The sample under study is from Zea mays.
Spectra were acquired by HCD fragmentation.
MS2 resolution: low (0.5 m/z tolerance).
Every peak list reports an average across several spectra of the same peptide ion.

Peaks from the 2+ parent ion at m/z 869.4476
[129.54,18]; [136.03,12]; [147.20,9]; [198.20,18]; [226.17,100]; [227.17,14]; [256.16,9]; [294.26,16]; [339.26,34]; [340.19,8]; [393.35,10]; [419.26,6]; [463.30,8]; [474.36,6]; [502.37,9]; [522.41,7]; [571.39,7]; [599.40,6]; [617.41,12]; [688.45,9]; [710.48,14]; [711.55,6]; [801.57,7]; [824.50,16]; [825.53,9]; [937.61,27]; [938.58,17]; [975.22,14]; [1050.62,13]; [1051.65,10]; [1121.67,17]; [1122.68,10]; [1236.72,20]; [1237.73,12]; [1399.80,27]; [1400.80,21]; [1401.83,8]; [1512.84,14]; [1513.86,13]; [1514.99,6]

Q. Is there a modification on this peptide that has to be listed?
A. No, none.

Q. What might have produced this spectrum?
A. PQIYDAILNGMEVFK
ID confidence: confident, 99%
Lower-ranked matches: none

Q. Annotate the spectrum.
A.
* 226.17 = b2
* 339.26 = b3
* 937.61 = y8
* 1399.80 = y12
* 1400.80 = y12 13C
* 1236.72 = y11
* 198.20 = a2
* 1121.67 = y10
* 938.58 = y8 13C
* 294.26 = y2
* 824.50 = y7
* 1512.84 = y13
* 710.48 = y6
* 1050.62 = y9
* 1513.86 = y13 13C
* 136.03 = immonium Y
* 617.41 = b5
* 1237.73 = y11 13C
* 1122.68 = y10 13C
* 1051.65 = y9 13C
* 393.35 = y3
* 147.20 = y1
* 688.45 = b6
* 502.37 = b4
* 825.53 = y7 13C
* 522.41 = y4
* 801.57 = b7
* 711.55 = y6 13C
* 599.40 = b5-H2O
* 474.36 = a4

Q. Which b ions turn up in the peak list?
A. b2, b3, b4, b5, b6 and b7.

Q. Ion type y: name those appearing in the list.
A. y1, y2, y3, y4, y6, y7, y8, y9, y10, y11, y12 and y13.